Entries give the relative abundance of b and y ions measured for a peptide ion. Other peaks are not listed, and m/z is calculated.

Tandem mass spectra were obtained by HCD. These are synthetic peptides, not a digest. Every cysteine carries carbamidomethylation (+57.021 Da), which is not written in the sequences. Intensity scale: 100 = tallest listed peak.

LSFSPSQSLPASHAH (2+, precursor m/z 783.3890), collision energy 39
156.077 ... 50 <y1+>
201.123 ... 25 <b2+>
227.114 ... 30 <y2+>
348.192 ... 3 <b3+>
364.173 ... 26 <y3+>
410.209 ... 3 <y8++>
435.224 ... 4 <b4+>
451.205 ... 24 <y4+>
522.242 ... 7 <y5+>
566.281 ... 4 <y11++>
619.295 ... 100 <y6+>
732.379 ... 12 <y7+>
819.411 ... 15 <y8+>
947.483 ... 2 <b9+>
1034.501 ... 11 <y10+>
1131.554 ... 13 <y11+>
1218.586 ... 3 <y12+>

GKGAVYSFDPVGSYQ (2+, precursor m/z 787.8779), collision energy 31
147.076 ... 100 <y1+>
186.124 ... 10 <b2+>
243.145 ... 2 <b3+>
310.140 ... 81 <y2+>
314.182 ... 7 <b4+>
397.172 ... 6 <y3+>
413.251 ... 23 <b5+>
454.193 ... 14 <y4+>
553.262 ... 3 <y5+>
561.285 ... 2 <b11++>
576.314 ... 24 <b6+>
633.312 ... 2 <b13++>
650.314 ... 41 <y6+>
663.346 ... 11 <b7+>
810.414 ... 11 <b8+>
925.441 ... 39 <b9+>
1022.494 ... 4 <b10+>
1121.563 ... 26 <b11+>
1178.584 ... 8 <b12+>
1265.616 ... 21 <b13+>
1428.679 ... 8 <b14+>

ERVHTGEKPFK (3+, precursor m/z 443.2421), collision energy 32
147.113 ... 64 <y1+>
196.121 ... 2 <y3++>
261.643 ... 63 <b4++>
286.151 ... 26 <b2+>
294.181 ... 21 <y2+>
312.167 ... 24 <b5++>
340.677 ... 9 <b6++>
353.200 ... 11 <y6++>
385.219 ... 37 <b3+>
391.234 ... 86 <y3+>
403.724 ... 23 <y7++>
405.199 ... 15 <b7++>
469.246 ... 27 <b8++>
517.773 ... 24 <b9++>
519.329 ... 21 <y4+>
522.278 ... 100 <b4+>
591.307 ... 28 <b10++>
623.326 ... 4 <b5+>
648.372 ... 8 <y5+>
680.347 ... 10 <b6+>
705.393 ... 42 <y6+>
806.441 ... 20 <y7+>
809.390 ... 34 <b7+>
937.485 ... 25 <b8+>